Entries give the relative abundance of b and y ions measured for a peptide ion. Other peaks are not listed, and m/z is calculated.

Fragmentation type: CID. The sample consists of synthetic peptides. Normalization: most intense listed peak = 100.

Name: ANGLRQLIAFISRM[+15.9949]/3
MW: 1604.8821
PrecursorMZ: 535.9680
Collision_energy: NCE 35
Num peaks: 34
166.053 3 y1
186.087 2 b2
243.109 1 b3
261.639 4 y4(2+)
320.680 3 b6(2+)
322.154 16 y2
335.173 19 y5(2+)
356.193 2 b4
370.692 22 y6(2+)
377.222 10 b7(2+)
409.186 64 y3
427.234 10 y7(2+)
433.764 48 b8(2+)
469.283 70 b9(2+)
483.776 15 y8(2+)
512.294 8 b5
522.270 100 y4
542.817 30 b10(2+)
547.805 3 y9(2+)
599.359 68 b11(2+)
625.856 5 y10(2+)
640.353 2 b6
642.875 33 b12(2+)
669.339 56 y5
682.398 4 y11(2+)
710.908 13 y12(2+)
720.925 100 b13(2+)
740.376 64 y6
753.437 18 b7
767.930 2 y13(2+)
853.460 6 y7
866.521 17 b8
937.558 9 b9
1084.626 5 b10

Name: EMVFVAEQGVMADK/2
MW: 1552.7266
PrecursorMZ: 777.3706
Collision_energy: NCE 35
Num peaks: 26
261.090 5 b2
262.140 6 y2
333.177 11 y3
360.159 6 b3
464.217 36 y4
507.227 9 b4
563.286 9 y5
597.795 7 y11(2+)
606.296 22 b5
620.307 37 y6
647.329 14 y12(2+)
677.333 22 b6
712.849 2 y13(2+)
748.366 22 y7
806.375 8 b7
877.408 38 y8
934.434 18 b8
948.445 100 y9
991.455 9 b9
1047.514 37 y10
1090.524 25 b10
1194.582 38 y11
1221.564 17 b11
1292.601 14 b12
1293.651 16 y12
1407.628 8 b13

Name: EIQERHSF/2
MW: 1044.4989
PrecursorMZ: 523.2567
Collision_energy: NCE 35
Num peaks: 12
253.118 18 y2
390.177 6 y3
397.201 24 b6(2+)
402.193 29 y6(2+)
440.717 100 b7(2+)
458.735 41 y7(2+)
500.235 12 b4
546.278 18 y4
656.336 12 b5
675.321 18 y5
793.395 24 b6
803.379 29 y6

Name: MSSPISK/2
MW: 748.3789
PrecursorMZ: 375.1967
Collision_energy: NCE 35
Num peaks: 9
147.113 2 y1
219.080 23 b2
234.145 3 y2
266.160 1 y5(2+)
306.112 2 b3
347.229 2 y3
444.282 12 y4
531.314 60 y5
618.346 100 y6

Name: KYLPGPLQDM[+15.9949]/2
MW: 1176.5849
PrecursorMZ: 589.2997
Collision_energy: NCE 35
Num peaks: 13
281.080 4 y2
292.166 3 b2
405.250 60 b3
409.139 2 y3
502.302 2 b4
559.324 4 b5
619.276 3 y5
676.297 3 y6
769.461 4 b7
773.350 100 y7
886.434 5 y8
897.519 6 b8
1012.546 2 b9

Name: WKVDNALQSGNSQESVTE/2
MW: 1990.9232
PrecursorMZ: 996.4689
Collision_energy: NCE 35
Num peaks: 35
315.182 8 b2
414.250 10 b3
435.209 4 y4
529.277 19 b4
550.280 2 b10(2+)
564.251 8 y5
607.302 2 b11(2+)
643.320 8 b5
650.818 2 b12(2+)
692.310 7 y6
714.357 30 b6
779.342 21 y7
822.884 10 b15(2+)
827.441 67 b7
872.418 66 b16(2+)
893.385 6 y8
903.429 7 y17(2+)
922.942 87 b17(2+)
950.406 22 y9
955.500 100 b8
1037.438 51 y10
1042.532 36 b9
1099.553 14 b10
1165.497 51 y11
1213.596 29 b11
1278.581 23 y12
1300.628 14 b12
1349.618 10 y13
1428.687 20 b13
1463.661 14 y14
1557.729 22 b14
1578.688 6 y15
1644.761 5 b15
1677.756 19 y16
1743.830 5 b16

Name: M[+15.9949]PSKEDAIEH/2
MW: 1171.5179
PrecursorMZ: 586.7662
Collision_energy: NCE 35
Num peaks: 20
245.095 5 b2
285.119 40 y2
332.127 5 b3
388.168 5 b7(2+)
398.203 2 y3
421.206 5 y7(2+)
460.222 14 b4
464.722 64 y8(2+)
469.241 21 y4
509.232 33 b9(2+)
513.249 7 y9(2+)
589.265 7 b5
704.292 7 b6
713.310 14 y6
775.329 12 b7
841.405 24 y7
888.413 43 b8
928.437 40 y8
1017.456 100 b9
1025.490 19 y9

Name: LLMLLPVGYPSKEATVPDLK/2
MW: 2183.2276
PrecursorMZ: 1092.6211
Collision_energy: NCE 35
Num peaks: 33
358.216 15 b3
471.300 20 b4
472.277 48 y4
571.345 5 y5
584.384 12 b5
672.393 4 y6
681.437 1 b6
702.872 1 y13(2+)
743.430 5 y7
752.406 2 y14(2+)
756.928 1 b14(2+)
780.505 5 b7
800.933 53 y15(2+)
837.527 2 b8
857.475 17 y16(2+)
872.472 5 y8
905.513 2 b17(2+)
914.017 9 y17(2+)
963.026 2 b18(2+)
979.537 14 y18(2+)
1000.590 14 b9
1036.079 2 y19(2+)
1184.675 36 b11
1347.715 7 y12
1404.737 20 y13
1441.812 4 b13
1503.805 4 y14
1512.849 2 b14
1600.858 100 y15
1613.897 4 b15
1712.966 30 b16
1713.942 42 y16
1925.045 10 b18

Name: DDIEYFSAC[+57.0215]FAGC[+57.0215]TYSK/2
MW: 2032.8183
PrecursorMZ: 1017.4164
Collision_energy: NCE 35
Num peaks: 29
344.145 2 b3
397.208 7 y3
473.188 10 b4
498.256 17 y4
636.251 17 b5
658.286 24 y5
715.308 100 y6
781.326 14 y13(2+)
783.320 36 b6
786.345 45 y7
845.847 10 y14(2+)
870.352 26 b7
902.389 10 y15(2+)
933.413 48 y8
941.389 29 b8
1093.444 83 y9
1101.419 64 b9
1164.481 40 y10
1248.488 17 b10
1251.513 88 y11
1319.525 50 b11
1376.546 17 b12
1398.582 50 y12
1536.577 14 b13
1561.645 24 y13
1637.625 7 b14
1690.688 5 y14
1800.688 12 b15
1887.720 7 b16

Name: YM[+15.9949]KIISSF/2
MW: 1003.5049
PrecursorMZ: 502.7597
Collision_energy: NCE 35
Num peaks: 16
166.086 41 y1
253.118 40 y2
311.106 40 b2
340.150 38 y3
376.704 3 b6(2+)
420.220 55 b7(2+)
421.228 3 y7(2+)
439.201 14 b3
453.234 22 y4
552.285 27 b4
566.318 9 y5
665.369 87 b5
694.413 100 y6
752.401 34 b6
839.433 30 b7
841.449 13 y7

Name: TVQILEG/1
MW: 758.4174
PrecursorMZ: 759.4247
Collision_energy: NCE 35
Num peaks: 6
329.182 10 b3
431.250 3 y4
442.266 26 b4
555.350 55 b5
559.309 10 y5
684.393 100 b6

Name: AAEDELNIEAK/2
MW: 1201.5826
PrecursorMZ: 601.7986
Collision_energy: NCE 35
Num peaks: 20
218.150 28 y2
272.124 15 b3
347.193 75 y3
387.151 19 b4
408.727 2 y7(2+)
460.277 48 y4
516.194 39 b5
530.761 90 y9(2+)
566.280 25 y10(2+)
574.320 92 y5
629.278 35 b6
687.404 100 y6
743.321 21 b7
816.446 48 y7
856.405 54 b8
931.473 100 y8
985.447 46 b9
1056.484 24 b10
1060.516 56 y9
1131.553 1 y10

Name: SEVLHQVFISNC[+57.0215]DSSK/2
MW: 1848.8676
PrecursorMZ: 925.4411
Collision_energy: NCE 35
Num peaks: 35
316.150 6 b3
321.177 8 y3
429.234 2 b4
436.204 4 y4
470.748 1 b8(2+)
529.235 2 y9(2+)
566.293 24 b5
578.769 2 y10(2+)
596.234 9 y5
627.828 2 b11(2+)
694.352 47 b6
710.277 16 y6
711.328 46 y12(2+)
765.356 7 b13(2+)
767.870 18 y13(2+)
793.420 51 b7
797.309 81 y7
808.872 3 b14(2+)
817.404 17 y14(2+)
852.388 2 b15(2+)
881.925 6 y15(2+)
910.393 32 y8
940.489 22 b8
1053.573 53 b9
1057.462 100 y9
1140.605 9 b10
1156.530 63 y10
1254.648 7 b11
1284.589 54 y11
1414.678 3 b12
1421.648 29 y12
1529.705 16 b13
1534.732 5 y13
1616.737 4 b14
1703.769 2 b15